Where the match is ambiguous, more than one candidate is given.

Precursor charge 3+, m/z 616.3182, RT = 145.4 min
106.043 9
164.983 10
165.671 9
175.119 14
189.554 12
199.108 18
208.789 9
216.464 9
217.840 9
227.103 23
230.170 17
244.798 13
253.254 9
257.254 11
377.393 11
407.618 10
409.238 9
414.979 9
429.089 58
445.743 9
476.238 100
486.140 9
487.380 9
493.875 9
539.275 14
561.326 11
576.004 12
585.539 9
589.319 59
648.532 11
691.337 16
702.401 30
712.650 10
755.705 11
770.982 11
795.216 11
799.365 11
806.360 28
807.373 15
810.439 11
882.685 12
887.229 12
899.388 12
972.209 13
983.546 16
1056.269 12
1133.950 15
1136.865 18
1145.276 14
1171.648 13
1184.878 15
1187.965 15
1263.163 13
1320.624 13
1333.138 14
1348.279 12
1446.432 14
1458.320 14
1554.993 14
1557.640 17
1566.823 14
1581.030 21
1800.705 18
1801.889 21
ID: [TMT6plex]-MDILPELDTAESQR - 90%
Chemical formula: C75[13C]4H132N19[15N]O28S | Error: -0.9 ppm | Bonds covered: 6 of 13 | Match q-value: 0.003 | Measured neutral mass: 1845.933 Da | Order not shown by the fragments: M1-D2, P5-L7, T9-Q13
Identified fragments: 476.24 [b2]; 589.32 [b3]; 702.40 [b4]; 806.36 [y7]; 230.17 [intact tag]; 691.34 [y6]; 175.12 [y1]; 561.33 [a3]

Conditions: The biological source of the sample is Cyprinodon variegatus. Recorded for this sample: run type: fraction series; material: liver; sex: male; TMT mix: 5 ethinyl estradiol 100 ng/L pools and 5 solvent control (DMSO) pools; time: 7 days exposure. The protease used was trypsin. Which instrument? LTQ Orbitrap Elite.